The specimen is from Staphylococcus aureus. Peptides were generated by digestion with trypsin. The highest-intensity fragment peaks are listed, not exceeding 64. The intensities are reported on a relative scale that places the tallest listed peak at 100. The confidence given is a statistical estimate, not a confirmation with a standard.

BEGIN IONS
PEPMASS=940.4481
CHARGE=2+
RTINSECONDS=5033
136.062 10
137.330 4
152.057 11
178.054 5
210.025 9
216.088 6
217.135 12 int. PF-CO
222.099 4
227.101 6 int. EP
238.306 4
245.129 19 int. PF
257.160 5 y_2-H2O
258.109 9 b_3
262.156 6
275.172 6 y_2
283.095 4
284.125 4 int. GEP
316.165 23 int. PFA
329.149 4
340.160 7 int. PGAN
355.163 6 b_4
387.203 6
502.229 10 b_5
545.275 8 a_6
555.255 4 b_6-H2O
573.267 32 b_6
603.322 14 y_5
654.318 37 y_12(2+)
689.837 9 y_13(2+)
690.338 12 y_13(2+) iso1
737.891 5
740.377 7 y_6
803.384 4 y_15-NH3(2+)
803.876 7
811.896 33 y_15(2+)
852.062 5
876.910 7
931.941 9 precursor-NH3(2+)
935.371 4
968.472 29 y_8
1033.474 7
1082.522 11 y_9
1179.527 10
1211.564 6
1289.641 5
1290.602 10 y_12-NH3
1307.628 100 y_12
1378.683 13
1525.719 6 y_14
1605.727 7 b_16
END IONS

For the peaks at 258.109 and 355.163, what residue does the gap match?
That is a gap of 97.054, so it matches proline (P) (residue mass 97.053).

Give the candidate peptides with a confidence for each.
AGEPFAPGANPMHGRDQK 0.99